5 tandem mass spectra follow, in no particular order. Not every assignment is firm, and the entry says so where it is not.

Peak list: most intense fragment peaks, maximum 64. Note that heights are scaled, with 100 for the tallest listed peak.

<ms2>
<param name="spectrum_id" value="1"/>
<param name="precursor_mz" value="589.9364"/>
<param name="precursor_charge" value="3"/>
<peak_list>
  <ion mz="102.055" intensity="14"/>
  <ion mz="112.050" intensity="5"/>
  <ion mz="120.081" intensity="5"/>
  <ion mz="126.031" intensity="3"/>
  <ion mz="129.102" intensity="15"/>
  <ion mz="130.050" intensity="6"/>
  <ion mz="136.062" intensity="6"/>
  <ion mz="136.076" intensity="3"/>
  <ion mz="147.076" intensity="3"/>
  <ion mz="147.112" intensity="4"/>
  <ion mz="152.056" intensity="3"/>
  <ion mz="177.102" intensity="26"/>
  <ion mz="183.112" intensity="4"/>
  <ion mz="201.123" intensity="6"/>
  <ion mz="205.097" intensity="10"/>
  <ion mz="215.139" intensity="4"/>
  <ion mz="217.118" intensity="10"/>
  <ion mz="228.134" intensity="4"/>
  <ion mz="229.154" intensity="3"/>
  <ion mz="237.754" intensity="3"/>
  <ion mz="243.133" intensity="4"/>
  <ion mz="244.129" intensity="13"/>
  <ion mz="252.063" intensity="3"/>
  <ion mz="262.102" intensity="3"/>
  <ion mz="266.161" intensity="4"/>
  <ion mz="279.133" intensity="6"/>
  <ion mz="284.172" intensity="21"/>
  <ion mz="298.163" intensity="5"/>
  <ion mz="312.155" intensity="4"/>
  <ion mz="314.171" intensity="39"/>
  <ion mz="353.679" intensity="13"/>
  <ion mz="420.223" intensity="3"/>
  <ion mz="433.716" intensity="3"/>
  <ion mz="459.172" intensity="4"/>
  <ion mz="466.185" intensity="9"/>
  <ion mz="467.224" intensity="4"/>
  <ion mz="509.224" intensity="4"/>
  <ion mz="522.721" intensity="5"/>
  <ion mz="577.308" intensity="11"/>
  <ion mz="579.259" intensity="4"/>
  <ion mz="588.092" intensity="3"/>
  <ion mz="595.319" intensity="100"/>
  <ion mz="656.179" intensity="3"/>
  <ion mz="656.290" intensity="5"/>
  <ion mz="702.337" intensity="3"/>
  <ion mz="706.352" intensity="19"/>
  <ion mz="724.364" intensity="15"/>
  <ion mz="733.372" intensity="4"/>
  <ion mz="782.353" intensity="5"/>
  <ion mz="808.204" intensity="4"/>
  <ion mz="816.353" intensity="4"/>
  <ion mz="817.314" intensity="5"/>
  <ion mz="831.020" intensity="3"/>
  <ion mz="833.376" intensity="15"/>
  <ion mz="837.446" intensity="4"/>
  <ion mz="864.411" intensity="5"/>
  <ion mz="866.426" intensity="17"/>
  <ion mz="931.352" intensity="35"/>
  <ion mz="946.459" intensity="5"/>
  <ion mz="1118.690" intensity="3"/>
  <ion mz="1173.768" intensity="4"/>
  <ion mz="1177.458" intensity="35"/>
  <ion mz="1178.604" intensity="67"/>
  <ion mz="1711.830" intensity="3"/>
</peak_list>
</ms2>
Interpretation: GFSKS(ph)TENIEPVDHK (moderate, 70%) / GFSKST(ph)ENIEPVDHK (very weak, 20%) / GFS(ph)KSTENIEPVDHK (very weak, 5%)
Protein's organism: Exaiptasia diaphana
Peak identities (first sequence): y1 at 147.112; y2 at 284.172; y5 at 595.319; y5++ at 298.163; y6 at 724.364; y7 at 837.446; y13++ at 782.353; b2 at 205.097; b4 at 420.223; b7 at 817.314; b8 at 931.352; b8++ at 466.185; b9++ at 522.721; y1-H2O at 129.102; y2-H2O at 266.161; y5-H2O at 577.308; y6-H2O at 706.352; y6-H2O++ at 353.679; y13-H3PO4++ at 733.372; b8-H3PO4 at 833.376; b9-H3PO4 at 946.459; a2 at 177.102; int(IE-CO) at 215.139; int(NI) at 228.134; int(IE) at 243.133; int(PVD) at 312.155; Imm-E at 102.055; Imm-F at 120.081

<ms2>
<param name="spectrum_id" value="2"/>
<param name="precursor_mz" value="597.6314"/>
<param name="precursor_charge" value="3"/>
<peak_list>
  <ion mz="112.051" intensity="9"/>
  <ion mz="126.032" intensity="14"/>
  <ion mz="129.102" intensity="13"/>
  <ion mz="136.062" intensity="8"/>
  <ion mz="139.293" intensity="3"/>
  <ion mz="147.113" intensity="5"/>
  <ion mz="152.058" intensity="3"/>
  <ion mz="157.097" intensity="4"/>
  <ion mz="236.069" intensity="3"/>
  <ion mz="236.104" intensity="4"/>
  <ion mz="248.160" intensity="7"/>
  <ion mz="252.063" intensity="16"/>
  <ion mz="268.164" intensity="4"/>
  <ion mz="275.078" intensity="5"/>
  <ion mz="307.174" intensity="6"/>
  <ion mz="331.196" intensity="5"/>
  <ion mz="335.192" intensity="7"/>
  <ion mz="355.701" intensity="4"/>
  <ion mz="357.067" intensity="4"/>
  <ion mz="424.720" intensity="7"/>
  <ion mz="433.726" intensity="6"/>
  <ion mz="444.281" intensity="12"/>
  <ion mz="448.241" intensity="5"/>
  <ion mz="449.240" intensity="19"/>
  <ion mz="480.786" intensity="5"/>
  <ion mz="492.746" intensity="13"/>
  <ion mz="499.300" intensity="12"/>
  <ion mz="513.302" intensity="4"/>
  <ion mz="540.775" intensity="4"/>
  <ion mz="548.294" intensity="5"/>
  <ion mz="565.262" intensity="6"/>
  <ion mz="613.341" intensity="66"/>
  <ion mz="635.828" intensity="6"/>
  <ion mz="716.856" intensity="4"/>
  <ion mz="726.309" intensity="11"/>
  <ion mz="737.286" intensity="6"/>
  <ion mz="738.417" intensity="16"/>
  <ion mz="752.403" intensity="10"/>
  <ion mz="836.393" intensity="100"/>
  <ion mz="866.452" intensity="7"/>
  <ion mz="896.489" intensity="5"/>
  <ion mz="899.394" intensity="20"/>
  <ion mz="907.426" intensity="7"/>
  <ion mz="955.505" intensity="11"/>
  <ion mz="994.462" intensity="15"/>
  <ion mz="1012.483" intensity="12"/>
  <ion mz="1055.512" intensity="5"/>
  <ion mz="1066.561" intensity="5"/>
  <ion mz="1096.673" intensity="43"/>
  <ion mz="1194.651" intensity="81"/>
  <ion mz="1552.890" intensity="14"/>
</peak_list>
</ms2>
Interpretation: RTLQNPSSAPQS(ph)PSLK (very strong, 98%)
Explained intensity: 43%
Protein's organism: Exaiptasia diaphana
Peak identities: y1 at 147.113; y4 at 444.281; y7 at 836.393; y8 at 907.426; y9 at 994.462; b4 at 499.300; b5 at 613.341; b5++ at 307.174; b6++ at 355.701; b9 at 955.505; y1-H2O at 129.102; y5-H3PO4 at 513.302; y7-H3PO4 at 738.417; y9-H3PO4 at 896.489; b8-H2O at 866.452; b8-H2O++ at 433.726

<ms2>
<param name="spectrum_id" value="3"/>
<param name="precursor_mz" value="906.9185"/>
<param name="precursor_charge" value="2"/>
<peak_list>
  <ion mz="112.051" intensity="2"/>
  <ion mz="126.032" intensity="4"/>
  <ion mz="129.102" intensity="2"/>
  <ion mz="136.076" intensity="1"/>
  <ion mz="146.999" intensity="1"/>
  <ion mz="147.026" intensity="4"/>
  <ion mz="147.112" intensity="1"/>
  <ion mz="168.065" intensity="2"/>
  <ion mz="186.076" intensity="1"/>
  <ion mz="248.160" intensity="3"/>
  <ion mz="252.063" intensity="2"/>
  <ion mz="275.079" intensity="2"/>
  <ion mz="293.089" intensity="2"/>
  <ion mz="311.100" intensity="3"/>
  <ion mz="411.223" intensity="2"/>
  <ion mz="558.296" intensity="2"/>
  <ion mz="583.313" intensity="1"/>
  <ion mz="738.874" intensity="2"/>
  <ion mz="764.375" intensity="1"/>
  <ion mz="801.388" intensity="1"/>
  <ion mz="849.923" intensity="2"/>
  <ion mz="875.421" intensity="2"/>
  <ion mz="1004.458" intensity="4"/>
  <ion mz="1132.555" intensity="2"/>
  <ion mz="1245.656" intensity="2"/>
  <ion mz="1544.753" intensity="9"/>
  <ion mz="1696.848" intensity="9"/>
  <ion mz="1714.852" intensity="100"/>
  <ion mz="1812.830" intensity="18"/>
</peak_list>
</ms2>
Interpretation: LGS(ph)TELKETSEFYTK (moderate, 70%) / LGST(ph)ELKETSEFYTK (very weak, 30%)
Protein's organism: Exaiptasia diaphana
Peak identities (first sequence): y1 at 147.112; y2 at 248.160; y3 at 411.223; y4 at 558.296; y7 at 875.421; y8 at 1004.458; y9 at 1132.555; y10 at 1245.656; y1-H2O at 129.102; y13-H3PO4 at 1544.753; y14-H3PO4++ at 801.388; b6-H3PO4 at 583.313; precursor at 1812.830; Imm-Y at 136.076

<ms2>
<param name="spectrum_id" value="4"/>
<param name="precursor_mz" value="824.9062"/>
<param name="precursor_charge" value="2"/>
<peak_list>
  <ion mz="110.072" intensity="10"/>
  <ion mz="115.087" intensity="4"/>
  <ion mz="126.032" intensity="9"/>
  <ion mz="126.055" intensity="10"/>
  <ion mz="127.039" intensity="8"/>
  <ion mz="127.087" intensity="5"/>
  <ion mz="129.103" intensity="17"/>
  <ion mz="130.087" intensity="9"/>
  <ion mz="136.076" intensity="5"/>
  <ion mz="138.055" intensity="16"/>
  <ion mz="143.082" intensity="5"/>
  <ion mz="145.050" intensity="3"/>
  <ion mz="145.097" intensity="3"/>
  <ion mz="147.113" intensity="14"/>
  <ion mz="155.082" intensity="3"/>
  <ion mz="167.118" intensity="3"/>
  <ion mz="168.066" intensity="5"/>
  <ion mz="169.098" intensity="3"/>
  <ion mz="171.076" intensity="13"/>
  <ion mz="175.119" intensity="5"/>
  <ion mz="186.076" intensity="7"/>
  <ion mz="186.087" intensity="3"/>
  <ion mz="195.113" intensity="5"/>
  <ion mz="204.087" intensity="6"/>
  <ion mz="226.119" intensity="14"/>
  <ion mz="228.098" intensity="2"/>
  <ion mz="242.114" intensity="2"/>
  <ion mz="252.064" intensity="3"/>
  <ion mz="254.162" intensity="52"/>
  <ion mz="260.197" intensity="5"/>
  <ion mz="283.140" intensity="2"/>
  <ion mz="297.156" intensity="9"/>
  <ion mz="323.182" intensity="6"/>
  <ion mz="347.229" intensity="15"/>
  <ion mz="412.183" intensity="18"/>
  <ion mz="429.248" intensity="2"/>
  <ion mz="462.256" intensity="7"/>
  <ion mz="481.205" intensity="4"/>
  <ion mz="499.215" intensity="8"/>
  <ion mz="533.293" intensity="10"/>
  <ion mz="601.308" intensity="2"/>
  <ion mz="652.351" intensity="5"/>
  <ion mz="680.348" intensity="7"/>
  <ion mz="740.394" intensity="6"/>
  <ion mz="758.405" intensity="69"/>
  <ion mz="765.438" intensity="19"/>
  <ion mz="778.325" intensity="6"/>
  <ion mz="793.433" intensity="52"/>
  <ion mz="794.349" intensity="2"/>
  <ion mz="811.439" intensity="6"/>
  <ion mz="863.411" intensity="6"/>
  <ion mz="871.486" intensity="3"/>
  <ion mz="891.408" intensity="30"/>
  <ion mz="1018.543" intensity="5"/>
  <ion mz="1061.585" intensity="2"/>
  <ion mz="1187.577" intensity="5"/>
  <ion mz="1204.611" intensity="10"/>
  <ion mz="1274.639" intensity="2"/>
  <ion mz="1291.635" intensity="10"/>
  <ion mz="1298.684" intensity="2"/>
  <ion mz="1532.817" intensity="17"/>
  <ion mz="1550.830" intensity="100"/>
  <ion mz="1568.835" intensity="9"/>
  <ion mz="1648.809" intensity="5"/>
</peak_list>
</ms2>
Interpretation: RPS(ph)SGNVIPQADSLK (moderate, 70%) / RPSS(ph)GNVIPQADSLK (very weak, 25%)
Protein's organism: Exaiptasia diaphana
Peak identities (first sequence): y1 at 147.113; y2 at 260.197; y3 at 347.229; y4 at 462.256; y5 at 533.293; y7 at 758.405; y8 at 871.486; b2 at 254.162; b7 at 778.325; b8 at 891.408; y1-H2O at 129.103; y1-NH3 at 130.087; y7-H2O at 740.394; b3-H3PO4 at 323.182; b7-H3PO4 at 680.348; b8-H3PO4 at 793.433; b10-H3PO4 at 1018.543; b12-H3PO4 at 1204.611; b13-H3PO4 at 1291.635; a8 at 863.411; precursor at 1648.809; int(PQ) at 226.119; int(PQA) at 297.156; int(PQAD) at 412.183; int(PQADS) at 499.215

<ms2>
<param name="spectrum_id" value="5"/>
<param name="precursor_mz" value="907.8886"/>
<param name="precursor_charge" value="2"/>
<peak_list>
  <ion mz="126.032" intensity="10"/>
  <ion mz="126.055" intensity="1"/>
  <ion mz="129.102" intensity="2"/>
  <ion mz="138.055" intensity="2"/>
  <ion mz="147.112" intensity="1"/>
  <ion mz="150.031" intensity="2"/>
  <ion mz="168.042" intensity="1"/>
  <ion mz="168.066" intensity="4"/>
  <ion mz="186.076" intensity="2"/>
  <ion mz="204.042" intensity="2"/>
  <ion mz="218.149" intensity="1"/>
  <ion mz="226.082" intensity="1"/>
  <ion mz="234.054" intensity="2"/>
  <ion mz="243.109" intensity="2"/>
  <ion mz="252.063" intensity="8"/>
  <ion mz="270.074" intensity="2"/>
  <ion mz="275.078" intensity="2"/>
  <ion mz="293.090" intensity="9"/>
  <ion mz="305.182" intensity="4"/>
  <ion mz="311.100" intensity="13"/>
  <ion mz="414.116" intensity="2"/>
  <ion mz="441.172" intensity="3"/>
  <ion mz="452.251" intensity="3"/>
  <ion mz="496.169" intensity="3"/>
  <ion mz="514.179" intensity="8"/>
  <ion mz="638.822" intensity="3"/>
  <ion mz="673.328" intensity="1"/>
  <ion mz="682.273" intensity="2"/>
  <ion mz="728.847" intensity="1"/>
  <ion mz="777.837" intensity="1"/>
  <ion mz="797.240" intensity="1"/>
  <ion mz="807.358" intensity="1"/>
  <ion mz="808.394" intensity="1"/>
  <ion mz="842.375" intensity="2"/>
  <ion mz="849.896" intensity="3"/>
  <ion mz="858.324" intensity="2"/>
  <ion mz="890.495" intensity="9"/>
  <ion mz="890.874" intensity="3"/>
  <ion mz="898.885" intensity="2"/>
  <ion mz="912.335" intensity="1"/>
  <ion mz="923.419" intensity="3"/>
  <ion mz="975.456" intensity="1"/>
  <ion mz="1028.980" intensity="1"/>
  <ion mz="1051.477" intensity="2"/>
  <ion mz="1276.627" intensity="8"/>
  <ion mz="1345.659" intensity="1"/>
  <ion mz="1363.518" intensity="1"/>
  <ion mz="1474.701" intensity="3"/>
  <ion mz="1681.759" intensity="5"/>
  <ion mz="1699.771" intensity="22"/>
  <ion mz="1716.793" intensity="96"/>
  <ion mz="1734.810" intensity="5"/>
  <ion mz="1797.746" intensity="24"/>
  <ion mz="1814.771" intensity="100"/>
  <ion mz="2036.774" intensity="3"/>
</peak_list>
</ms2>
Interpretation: NQES(ph)PKQDNNQFSAK (strong, 90%)
Explained intensity: 37%
Protein's organism: Exaiptasia diaphana
Peak identities: y1 at 147.112; y2 at 218.149; y3 at 305.182; y4 at 452.251; y7 at 808.394; y8 at 923.419; y9 at 1051.477; y11 at 1276.627; y11++ at 638.822; b2 at 243.109; b11 at 1363.518; b11++ at 682.273; y1-H2O at 129.102; y12-H3PO4 at 1345.659; y12-H3PO4++ at 673.328; y13-H3PO4 at 1474.701; y13-H2O++ at 777.837; b2-NH3 at 226.082; b4-H3PO4 at 441.172; precursor-H2O++ at 898.885; precursor at 1814.771

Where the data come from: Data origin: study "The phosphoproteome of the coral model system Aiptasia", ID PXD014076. Organism(s): Exaiptasia diaphana. Proteolytic enzyme: trypsin. Note that fragments of known charge are reported as if singly charged.